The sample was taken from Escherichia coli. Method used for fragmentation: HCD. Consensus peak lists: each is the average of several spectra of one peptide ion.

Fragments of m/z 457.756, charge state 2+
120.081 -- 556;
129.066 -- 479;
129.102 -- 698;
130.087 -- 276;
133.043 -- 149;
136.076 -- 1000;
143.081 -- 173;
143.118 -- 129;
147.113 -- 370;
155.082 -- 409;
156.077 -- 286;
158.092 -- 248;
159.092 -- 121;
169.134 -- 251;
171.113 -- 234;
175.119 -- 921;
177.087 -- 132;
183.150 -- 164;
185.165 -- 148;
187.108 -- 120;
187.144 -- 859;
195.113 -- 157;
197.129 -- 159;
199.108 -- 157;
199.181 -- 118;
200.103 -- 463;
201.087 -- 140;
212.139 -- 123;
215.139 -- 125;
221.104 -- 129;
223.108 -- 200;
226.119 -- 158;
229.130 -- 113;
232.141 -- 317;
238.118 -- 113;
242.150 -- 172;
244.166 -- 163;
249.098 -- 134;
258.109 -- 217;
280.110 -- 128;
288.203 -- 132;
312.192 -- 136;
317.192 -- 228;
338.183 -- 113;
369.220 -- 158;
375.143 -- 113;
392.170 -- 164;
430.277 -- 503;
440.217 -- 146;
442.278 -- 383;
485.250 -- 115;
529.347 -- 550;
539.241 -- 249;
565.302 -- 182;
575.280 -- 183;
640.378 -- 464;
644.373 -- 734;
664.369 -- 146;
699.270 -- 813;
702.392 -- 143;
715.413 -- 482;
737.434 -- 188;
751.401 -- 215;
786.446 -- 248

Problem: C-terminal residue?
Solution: That is arginine (R).

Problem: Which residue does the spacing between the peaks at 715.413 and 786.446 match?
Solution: Observed 71.033, residue mass 71.037, matched to alanine (A).

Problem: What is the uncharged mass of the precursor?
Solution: Result 913.497 Da; calc: (m/z − 1.00728) × 2.

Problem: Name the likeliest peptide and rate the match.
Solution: {"GAAADVLAAR": "confident, 99%"}

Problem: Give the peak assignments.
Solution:
b2	129.066
y1-NH3	158.092
y1	175.119
b3	200.103
y2-NH3	229.130
internal-AAD	258.109
y3	317.192
y4	430.277
y5	529.347
y6	644.373
y7	715.413
y8	786.446

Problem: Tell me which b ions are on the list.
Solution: b2 and b3.